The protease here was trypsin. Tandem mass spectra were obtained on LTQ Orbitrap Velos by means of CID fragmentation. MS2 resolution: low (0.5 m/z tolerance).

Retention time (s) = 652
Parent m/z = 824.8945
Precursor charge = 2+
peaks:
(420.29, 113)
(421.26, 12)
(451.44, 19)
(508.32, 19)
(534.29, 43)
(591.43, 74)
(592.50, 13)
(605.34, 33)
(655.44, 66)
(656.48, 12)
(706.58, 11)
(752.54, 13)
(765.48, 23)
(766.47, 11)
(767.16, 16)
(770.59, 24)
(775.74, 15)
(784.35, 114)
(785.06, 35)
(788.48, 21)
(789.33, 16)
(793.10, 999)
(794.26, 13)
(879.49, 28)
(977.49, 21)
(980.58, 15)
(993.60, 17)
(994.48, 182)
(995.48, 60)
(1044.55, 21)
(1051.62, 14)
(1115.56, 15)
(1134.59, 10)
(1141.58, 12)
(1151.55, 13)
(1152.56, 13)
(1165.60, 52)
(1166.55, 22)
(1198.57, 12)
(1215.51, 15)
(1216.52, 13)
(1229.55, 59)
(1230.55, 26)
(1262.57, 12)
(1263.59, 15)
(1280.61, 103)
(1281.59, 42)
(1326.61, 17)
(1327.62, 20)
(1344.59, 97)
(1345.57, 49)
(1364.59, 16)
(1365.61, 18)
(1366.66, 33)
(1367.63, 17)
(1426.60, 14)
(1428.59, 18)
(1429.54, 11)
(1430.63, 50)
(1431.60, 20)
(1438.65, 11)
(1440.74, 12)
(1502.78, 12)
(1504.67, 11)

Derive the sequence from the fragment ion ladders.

The precursor m/z of 824.8945 at charge 2+ translates to a neutral mass of 1647.774 Da.

The y-ion series, read from the C-terminus, with a start of 19.018 (water plus a proton):
y? 655.44: +636.42 = a gap that this step does not resolve
y? 770.59: +115.15 = D
y? 1044.55: +273.96 = a gap consistent with C(+57.02) + N, or H + H
y? 1229.55: +185.00 = a gap consistent with A + N, or G + Q
MH+ exceeds the last y ion by 419.23, corresponding to D with the terminal +304.21

b series, reading in from the N-terminus, initial value a proton (1.007):
b1 420.29: +419.28 = D with the terminal +304.21
b2 534.29: +114.00 = N
b3 605.34: +71.05 = A
b4 765.48: +160.14 = C(+57.02)
b5 879.49: +114.01 = N
b6 994.48: +114.99 = D
From the final b ion to the full peptide (MH+, water subtracted): 636.29 = a gap that this step does not resolve

What the steps support is (+304.21)-DNAC(+57.02)ND[gap 636.42]; they leave the rest open.

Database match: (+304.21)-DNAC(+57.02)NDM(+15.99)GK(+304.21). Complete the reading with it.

636.42 Da is M(+15.99)GK(+304.21), whose residues add up to 636.357.
Calculated mass 1647.781 Da; observed 1647.774 Da.

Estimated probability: 99%
Ions assigned:
420.29: b1
421.26: b1 13C
534.29: b2
605.34: b3
655.44: y3
656.48: y3 13C
765.48: b4
766.47: b4 13C
770.59: y4
879.49: b5
977.49: b6-NH3
994.48: b6
995.48: b6 13C
1044.55: y6
1229.55: y8
1230.55: y8 13C